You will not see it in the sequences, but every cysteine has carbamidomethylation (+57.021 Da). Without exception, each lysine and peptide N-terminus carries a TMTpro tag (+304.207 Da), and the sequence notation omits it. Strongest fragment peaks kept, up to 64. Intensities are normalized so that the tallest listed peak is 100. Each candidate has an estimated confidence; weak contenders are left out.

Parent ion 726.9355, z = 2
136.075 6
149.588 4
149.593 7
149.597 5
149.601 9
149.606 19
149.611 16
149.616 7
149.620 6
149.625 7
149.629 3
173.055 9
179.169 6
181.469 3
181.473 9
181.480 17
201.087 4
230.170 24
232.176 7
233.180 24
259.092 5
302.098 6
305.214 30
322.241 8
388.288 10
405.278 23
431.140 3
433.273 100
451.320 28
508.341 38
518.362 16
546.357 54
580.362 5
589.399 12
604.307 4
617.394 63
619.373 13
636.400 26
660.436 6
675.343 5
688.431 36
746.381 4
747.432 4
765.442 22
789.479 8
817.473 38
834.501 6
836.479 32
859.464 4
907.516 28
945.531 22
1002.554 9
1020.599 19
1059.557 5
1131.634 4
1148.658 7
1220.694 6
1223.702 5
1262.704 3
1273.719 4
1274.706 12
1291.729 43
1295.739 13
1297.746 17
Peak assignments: y1 = 451.320, y2 = 508.341, y3 = 636.400, y4 = 765.442, y5 = 836.479, y6 = 907.516, y7 = 1020.599, b1 = 433.273, b2 = 546.357, b3 = 617.394, b4 = 688.431, b5 = 817.473, b6 = 945.531, b7 = 1002.554, y3-NH3 = 619.373, y4-H2O = 747.432, a1 = 405.278, a2 = 518.362, a3 = 589.399, a4 = 660.436, a5 = 789.479, internal-AE = 201.087, intact tag = 305.214
Assignment: QLAAEQGK (99%)
Elemental formula: C51[13C]14H111N13[15N]4O19; Calculated monoisotopic mass: 1451.8593 Da; Share of listed intensity explained: 63%; From protein: Electron transfer flavoprotein-ubiquinone oxidoreductase, mitochondrial (Etfdh, Q921G7); Protein positions: 88-95; Protein's organism: Mus musculus; Order taken from the database: none

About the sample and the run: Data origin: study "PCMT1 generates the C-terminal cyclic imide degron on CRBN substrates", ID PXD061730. Species in the dataset: Homo sapiens and Mus musculus. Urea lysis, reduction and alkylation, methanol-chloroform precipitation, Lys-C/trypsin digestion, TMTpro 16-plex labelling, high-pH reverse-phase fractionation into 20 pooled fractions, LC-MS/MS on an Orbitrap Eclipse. Sample details: run type: fraction series; material: hippocampus; tmt channels: wild type and Crbn knockout mice (4 each); fraction: 4. For digestion, trypsin was used. Spectra were acquired by HCD fragmentation; the instrument was Orbitrap Eclipse.